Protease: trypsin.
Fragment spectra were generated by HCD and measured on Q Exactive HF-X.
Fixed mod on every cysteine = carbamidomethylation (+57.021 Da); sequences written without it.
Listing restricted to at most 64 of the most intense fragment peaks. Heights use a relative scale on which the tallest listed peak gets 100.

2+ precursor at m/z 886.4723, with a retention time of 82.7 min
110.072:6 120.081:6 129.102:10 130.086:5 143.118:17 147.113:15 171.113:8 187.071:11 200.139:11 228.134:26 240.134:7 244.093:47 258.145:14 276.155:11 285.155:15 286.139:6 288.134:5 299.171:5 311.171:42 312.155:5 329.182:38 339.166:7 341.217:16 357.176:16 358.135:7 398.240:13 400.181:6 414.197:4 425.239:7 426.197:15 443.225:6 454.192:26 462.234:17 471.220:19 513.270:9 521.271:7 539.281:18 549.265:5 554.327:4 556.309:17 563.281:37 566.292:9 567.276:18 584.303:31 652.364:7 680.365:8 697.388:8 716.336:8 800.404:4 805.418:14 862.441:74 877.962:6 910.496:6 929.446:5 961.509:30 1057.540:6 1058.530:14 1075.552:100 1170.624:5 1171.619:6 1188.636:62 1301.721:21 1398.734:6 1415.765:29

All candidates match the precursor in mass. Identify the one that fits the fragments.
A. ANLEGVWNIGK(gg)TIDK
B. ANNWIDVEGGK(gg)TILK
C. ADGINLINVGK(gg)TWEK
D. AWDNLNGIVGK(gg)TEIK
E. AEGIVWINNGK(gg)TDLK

It is C, ADGINLINVGK(gg)TWEK.

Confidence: very strong
Labelled peaks: 129.10 = y1-H2O | 130.09 = y1-NH3 | 143.12 = internal GI-CO | 147.11 = y1 | 171.11 = internal GI | 187.07 = b2 | 200.14 = internal IN-CO | 228.13 = internal IN | 244.09 = b3 | 258.15 = y2-H2O | 276.16 = y2 | 285.16 = internal GIN | 286.14 = internal DGI | 288.13 = internal TW | 329.18 = a4 | 339.17 = b4-H2O | 341.22 = internal INL | 357.18 = b4 | 398.24 = internal GINL | 400.18 = internal DGIN | 443.23 = a5 | 454.19 = b5-NH3 | 462.23 = y3 | 471.22 = b5 | 556.31 = a6 | 563.28 = y4 | 566.29 = b6-H2O | 567.28 = b6-NH3 | 584.30 = b6 | 680.37 = b7-NH3 | 697.39 = b7 | 805.42 = y5 | 862.44 = y6 | 877.96 = precursor-NH3++ | 910.50 = b9 | 961.51 = y7 | 1057.54 = y8-H2O | 1058.53 = y8-NH3 | 1075.55 = y8 | 1170.62 = y9-H2O | 1171.62 = y9-NH3 | 1188.64 = y9 | 1301.72 = y10 | 1398.73 = y11-NH3 | 1415.77 = y11